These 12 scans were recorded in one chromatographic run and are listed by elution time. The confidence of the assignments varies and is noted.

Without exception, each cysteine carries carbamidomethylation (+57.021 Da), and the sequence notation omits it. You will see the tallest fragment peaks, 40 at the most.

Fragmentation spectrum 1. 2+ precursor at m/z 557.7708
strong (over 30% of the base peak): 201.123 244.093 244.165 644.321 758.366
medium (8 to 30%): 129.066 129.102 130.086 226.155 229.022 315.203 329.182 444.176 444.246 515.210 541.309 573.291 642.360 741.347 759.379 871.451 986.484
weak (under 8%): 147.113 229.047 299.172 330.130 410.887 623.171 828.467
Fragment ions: 147.113 [y1 +K], 244.165 [y2 +P], 315.203 [y3 +A], 444.246 [y4 +E], 573.291 [y5 +E], 644.321 [y6 +A], 758.366 [y7 +N], 871.451 [y8 +I], 986.484 [y9 +D], 129.066 [b2 +GA], 244.093 [b3 +D], 129.102 [y1-H2O], 130.086 [y1-NH3], 226.155 [y2-H2O], 741.347 [y7-NH3], 299.172 [int INA], 330.130 [int AEE], 444.176 [int NAEE]
Proposed sequence: GADINAEEAPK, probability 0.99
Taxon: Homo sapiens | Order not shown by the fragments: G1-A2

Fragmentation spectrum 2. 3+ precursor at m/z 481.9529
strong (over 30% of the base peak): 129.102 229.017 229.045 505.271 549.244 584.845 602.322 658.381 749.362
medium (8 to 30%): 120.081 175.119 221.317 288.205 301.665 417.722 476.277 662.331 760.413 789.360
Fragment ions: 175.119 [y1 +R], 505.271 [y5], 602.322 [y6 +P], 301.665 [y6 2+], 658.381 [y12 2+], 584.845 [b11 2+], 476.277 [p-NH3 3+], 120.081 [imm. F]
Proposed sequence: KFSRPLLPSAATR, probability 0.90
Taxon: Homo sapiens | Order not shown by the fragments: F2-L7, S9-A11

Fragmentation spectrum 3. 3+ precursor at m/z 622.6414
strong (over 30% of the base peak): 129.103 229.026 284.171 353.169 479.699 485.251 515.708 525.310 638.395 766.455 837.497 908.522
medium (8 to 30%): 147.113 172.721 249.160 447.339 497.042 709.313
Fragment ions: 147.113 [y1 +K], 284.171 [y2 +H], 525.310 [y4 +LQ], 638.395 [y5 +L], 766.455 [y7 +GA], 837.497 [y8 +A], 908.522 [y9 +A], 479.699 [b8 2+], 129.103 [y1-H2O], 709.313 [b6-H2O]
Proposed sequence: ERPPSCCAAAGALLQHK, probability 0.90
Taxon: Homo sapiens | Order not shown by the fragments: E1-A8, G11-A12, L14-Q15

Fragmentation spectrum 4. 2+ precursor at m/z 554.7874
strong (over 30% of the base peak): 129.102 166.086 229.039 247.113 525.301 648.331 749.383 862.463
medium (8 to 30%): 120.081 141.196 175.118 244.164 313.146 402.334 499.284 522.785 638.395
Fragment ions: 175.118 [y1 +R], 648.331 [y6], 749.383 [y7 +T], 862.463 [y8 +L], 247.113 [b2 +VM[Oxidation]], 522.785 [p-CH4SO 2+]
Proposed sequence: VM[Oxidation]LTGTLSDR, probability 0.90
Taxon: Homo sapiens | Order not shown by the fragments: V1-M2, G5-D9

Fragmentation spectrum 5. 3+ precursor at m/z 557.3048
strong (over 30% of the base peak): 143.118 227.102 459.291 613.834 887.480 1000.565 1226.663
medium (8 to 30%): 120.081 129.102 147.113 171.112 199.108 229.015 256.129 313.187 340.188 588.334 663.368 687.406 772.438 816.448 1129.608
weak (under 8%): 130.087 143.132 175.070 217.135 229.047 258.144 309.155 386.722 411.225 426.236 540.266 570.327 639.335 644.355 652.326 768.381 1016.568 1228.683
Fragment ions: 147.113 [y1 +K], 459.291 [y4 +PSK], 588.334 [y5 +E], 687.406 [y6 +V], 816.448 [y7 +E], 887.480 [y8 +A], 1000.565 [y9 +I], 1129.608 [y10 +E], 1226.663 [y11 +P], 613.834 [y11 2+], 663.368 [y12 2+ +V], 171.112 [b2 +GL], 258.144 [b3 +S], 129.102 [y1-H2O], 130.087 [y1-NH3], 570.327 [y5-H2O], 426.236 [b5-H2O], 652.326 [b7-H2O], 143.118 [a2], 175.070 [int SS], 199.108 [int PE-CO], 227.102 [int PE], 313.187 [int PSK], 340.188 [int PEI], 411.225 [int PEIA], 540.266 [int PEIAE], 639.335 [int PEIAEV]
Proposed sequence: GLSSVPEIAEVEPSKK, probability 0.99
Taxon: Homo sapiens | Order not shown by the fragments: G1-L2, P13-K15

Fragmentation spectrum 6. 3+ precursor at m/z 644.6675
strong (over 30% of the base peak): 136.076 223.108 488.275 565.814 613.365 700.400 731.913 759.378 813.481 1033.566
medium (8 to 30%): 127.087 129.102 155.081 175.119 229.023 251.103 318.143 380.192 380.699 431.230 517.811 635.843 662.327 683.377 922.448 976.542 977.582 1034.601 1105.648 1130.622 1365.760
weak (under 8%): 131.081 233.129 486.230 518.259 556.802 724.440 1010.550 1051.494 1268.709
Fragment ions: 175.119 [y1 +R], 662.327 [y5], 759.378 [y6 +P], 380.192 [y6 2+], 922.448 [y7 +Y], 1051.494 [y8 +E], 1010.550 [b9], 635.843 [b11 2+ +YP], 136.076 [imm. Y]
Proposed sequence: QKAPLEITEYPCVEVR, probability 0.90
Taxon: Homo sapiens | Order not shown by the fragments: Q1-T8, C12-V15
Apparently also in the isolation window: SYYGPPYAGPGVTHVIVR [z=3] - 251.103 [b2], 977.582 [y9], 1105.648 [y11], 1268.709 [y12], 1365.760 [y13]

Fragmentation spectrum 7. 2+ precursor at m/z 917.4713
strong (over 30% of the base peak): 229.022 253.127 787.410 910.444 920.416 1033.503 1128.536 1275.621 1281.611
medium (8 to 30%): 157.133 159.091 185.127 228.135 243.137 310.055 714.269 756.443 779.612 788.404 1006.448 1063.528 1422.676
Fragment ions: 920.416 [y8], 1033.503 [y9 +I], 1275.621 [y11 +LE], 1422.676 [y12 +F], 185.127 [b2 +AI], 157.133 [a2]
Proposed sequence: AIVQFLEINQSEEASR, probability 0.90
Taxon: Homo sapiens | Order not shown by the fragments: A1-I2, V3-Q4, L6-E7, N9-R16

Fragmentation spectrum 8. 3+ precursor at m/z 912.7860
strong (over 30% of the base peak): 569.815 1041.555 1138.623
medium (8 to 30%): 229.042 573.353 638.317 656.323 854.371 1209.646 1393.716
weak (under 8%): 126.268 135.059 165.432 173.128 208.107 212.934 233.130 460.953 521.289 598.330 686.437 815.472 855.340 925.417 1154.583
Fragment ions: 573.353 [y4], 686.437 [y5 +I], 815.472 [y6 +E], 1041.555 [y8 +PE], 521.289 [y8 2+], 1138.623 [y9 +P], 569.815 [y9 2+], 1209.646 [y10 +A], 656.323 [b7], 638.317 [b7-H2O]
Proposed sequence: AGTEPSLPQGSSSSGPSAPPEEIWVLR, probability 0.90
Taxon: Homo sapiens | Order not shown by the fragments: A1-L7, P8-S17, P20-E21, W24-R27

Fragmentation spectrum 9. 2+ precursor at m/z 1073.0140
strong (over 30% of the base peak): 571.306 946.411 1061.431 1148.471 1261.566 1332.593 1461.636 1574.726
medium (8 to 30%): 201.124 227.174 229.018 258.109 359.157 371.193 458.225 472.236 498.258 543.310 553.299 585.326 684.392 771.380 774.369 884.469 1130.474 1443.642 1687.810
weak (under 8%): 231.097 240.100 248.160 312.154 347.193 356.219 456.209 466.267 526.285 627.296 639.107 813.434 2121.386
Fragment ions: 248.160 [y2 +TK], 498.258 [y4 +SY], 627.296 [y5 +E], 774.369 [y6 +F], 946.411 [y8 +GD], 201.124 [b2 +VT], 458.225 [b4 +EQ], 571.306 [b5 +L], 684.392 [b6 +I], 813.434 [b7 +E], 884.469 [b8 +A], 1130.474 [y10-NH3], 1443.642 [y13-NH3], 312.154 [b3-H2O], 553.299 [b5-H2O], 543.310 [a5], 356.219 [int LIE], 359.157 [int TEQ], 371.193 [int EQL], 472.236 [int TEQL]
Proposed sequence: VTEQLIEAISNGDFESYTK isolated at M+1, probability 0.90
Order not shown by the fragments: V1-T2, E3-Q4, I9-N11, G12-D13, S16-Y17, T18-K19

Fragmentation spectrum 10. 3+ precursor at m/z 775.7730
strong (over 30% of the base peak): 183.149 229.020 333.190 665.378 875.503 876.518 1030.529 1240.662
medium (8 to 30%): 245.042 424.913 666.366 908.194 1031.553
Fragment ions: 665.378 [y6], 333.190 [y6 2+], 875.503 [y8 +PL], 1030.529 [b10], 1240.662 [b12 +PL]
Proposed sequence: DALSQPHPALPLPLPLPPQPAR, probability 0.60

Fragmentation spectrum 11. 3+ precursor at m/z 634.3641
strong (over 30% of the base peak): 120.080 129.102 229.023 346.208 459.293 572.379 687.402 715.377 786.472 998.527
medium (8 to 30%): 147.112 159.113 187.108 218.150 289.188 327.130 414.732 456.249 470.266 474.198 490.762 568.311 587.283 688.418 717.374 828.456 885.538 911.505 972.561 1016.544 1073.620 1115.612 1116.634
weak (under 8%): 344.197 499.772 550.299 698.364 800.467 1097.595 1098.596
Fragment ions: 147.112 [y1 +K], 218.150 [y2 +A], 289.188 [y3 +A], 346.208 [y4 +G], 459.293 [y5 +I], 572.379 [y6 +L], 687.402 [y7 +D], 786.472 [y8 +V], 885.538 [y9 +V], 972.561 [y10 +S], 1073.620 [y11 +T], 568.311 [b5], 715.377 [b6 +F], 828.456 [b7 +L], 414.732 [b7 2+], 1016.544 [b9 +TS], 1115.612 [b10 +V], 129.102 [y1-H2O], 550.299 [b5-H2O], 911.505 [b8-H2O], 456.249 [b8-H2O 2+], 998.527 [b9-H2O], 499.772 [b9-H2O 2+], 1097.595 [b10-H2O], 1098.596 [b10-NH3], 800.467 [a7], 159.113 [int SV-CO], 187.108 [int SV], 327.130 [int PND], 474.198 [int PNDF], 587.283 [int PNDFL], 120.080 [imm. F]
Proposed sequence: KLPNDFLTSVVDLIGAAK, probability 0.99
Taxon: Homo sapiens | Order not shown by the fragments: K1-D5

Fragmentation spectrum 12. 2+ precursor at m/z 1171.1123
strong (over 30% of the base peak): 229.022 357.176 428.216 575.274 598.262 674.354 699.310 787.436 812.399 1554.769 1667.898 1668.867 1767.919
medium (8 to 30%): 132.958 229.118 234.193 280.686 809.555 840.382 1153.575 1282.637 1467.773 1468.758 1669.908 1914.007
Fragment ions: 598.262 [y5], 699.310 [y6 +T], 812.399 [y7 +L], 1467.773 [y13], 1554.769 [y14 +S], 1667.898 [y15 +L], 1914.007 [y17 +FV], 229.118 [b2 +DL], 357.176 [b3 +Q], 428.216 [b4 +A], 575.274 [b5 +F], 674.354 [b6 +V], 787.436 [b7 +L]
Proposed sequence: DLQAFVLSSVELQVLTGSCFK, probability 0.99
Taxon: Homo sapiens | Order not shown by the fragments: D1-L2, S9-V14, G17-K21

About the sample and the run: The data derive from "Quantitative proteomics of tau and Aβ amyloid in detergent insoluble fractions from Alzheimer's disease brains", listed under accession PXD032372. Organism(s): Homo sapiens. The sample: material: frontal cortex; clinical group: Alzheimer's disease. Proteins were cut into peptides with trypsin. MS instrument: Orbitrap Eclipse | fragmentation: HCD.